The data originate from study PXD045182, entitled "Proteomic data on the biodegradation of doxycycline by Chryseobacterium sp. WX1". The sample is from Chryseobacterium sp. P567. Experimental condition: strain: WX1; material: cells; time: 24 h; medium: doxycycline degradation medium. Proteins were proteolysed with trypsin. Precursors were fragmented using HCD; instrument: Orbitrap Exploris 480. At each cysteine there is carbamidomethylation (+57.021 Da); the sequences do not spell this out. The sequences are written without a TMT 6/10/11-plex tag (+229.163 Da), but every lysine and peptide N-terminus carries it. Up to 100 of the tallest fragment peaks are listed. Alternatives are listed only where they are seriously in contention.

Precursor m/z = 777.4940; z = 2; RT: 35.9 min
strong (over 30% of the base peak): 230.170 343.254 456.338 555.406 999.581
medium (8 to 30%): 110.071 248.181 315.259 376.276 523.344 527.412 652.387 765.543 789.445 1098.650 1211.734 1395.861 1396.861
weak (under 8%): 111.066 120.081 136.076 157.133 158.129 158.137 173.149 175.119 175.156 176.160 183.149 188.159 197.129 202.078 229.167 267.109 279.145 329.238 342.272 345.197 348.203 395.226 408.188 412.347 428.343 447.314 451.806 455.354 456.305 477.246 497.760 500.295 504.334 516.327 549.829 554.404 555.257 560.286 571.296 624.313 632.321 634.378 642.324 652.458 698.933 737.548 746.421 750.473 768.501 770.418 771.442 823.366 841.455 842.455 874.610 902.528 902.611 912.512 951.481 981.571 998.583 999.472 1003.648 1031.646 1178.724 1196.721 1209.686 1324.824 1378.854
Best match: ILVPIHEFK
Posterior probability: 0.99
Close rivals: n/a
Calculated mass: 1552.9747 Da; Mass error: -0.8 ppm; Intensity explained: 81%; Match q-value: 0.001; Precursor neutral mass: 1552.973 Da; Residues whose order the peaks leave open: none
Labelled peaks: 999.581 is y6, 456.338 is b2, 555.406 is b3, 230.170 is intact tag, 343.254 is b1, 789.445 is y4, 523.344 is y2, 652.387 is y3, 315.259 is a1, 376.276 is y1, 1098.650 is y7, 1211.734 is y8, 527.412 is a3, 110.071 is H immonium, 765.543 is b5, 395.226 is y4^2, 500.295 is y6^2, 428.343 is a2, 1031.646 is b7, 477.246 is int(PIHE), 902.528 is y5, 624.313 is int(PIHEF), 981.571 is y6-H2O, 120.081 is F immonium, 348.203 is int(PIH), 267.109 is int(HE), 652.458 is b4, 634.378 is y3-H2O, 737.548 is a5, 549.829 is y7^2, 1178.724 is b8, 771.442 is y4-H2O, 451.806 is b6^2, 516.327 is b7^2, 197.129 is int(VP), 1003.648 is a7